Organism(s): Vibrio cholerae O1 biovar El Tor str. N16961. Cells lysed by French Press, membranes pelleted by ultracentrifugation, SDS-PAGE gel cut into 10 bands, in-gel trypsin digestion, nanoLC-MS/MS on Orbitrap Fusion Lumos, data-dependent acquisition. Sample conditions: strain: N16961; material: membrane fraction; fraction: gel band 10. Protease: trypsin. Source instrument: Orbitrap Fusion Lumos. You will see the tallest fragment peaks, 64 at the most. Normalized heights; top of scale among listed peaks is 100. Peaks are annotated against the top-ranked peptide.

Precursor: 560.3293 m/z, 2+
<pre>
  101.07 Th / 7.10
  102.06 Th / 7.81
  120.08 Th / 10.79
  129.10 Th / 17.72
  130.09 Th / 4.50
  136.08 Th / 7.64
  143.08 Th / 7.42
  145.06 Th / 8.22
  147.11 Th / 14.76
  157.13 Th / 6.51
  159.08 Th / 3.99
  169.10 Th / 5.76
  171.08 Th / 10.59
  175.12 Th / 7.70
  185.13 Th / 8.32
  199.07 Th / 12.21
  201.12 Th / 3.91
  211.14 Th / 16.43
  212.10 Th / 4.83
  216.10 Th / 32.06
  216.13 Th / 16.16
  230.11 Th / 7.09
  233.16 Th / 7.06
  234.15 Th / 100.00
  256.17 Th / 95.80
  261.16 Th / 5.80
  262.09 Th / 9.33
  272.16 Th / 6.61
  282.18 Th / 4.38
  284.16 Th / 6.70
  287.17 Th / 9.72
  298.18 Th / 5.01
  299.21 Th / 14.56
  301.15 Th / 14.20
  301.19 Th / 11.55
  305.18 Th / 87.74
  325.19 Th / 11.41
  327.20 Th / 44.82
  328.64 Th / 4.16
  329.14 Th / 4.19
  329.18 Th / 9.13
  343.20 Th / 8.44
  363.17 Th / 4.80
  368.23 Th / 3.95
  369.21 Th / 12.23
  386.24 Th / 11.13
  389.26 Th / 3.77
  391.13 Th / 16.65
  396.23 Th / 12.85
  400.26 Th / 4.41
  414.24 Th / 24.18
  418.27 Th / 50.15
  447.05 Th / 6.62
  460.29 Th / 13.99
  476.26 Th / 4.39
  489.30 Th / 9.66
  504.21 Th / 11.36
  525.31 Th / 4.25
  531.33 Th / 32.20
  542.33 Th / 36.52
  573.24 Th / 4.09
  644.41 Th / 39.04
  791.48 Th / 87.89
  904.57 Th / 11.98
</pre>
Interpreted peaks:
175.12: y1
460.29: y4
531.33: y5
644.41: y6
791.48: y7
904.57: y8
145.06: b2
216.10: b3
329.18: b4
476.26: b5
301.19: a4
256.17: LAA internal
120.08: imm F
Proposed peptides:
1. SGAIFLAALTR, 99%
Mods: none
Elemental formula: C51H86N14O14
Calculated mass: 1118.6448 Da
Precursor mass error: -0.7 ppm
Intensity explained: 34%
Bonds covered: 7 of 10
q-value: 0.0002
Species: Vibrio cholerae
Measured neutral mass: 1118.644 Da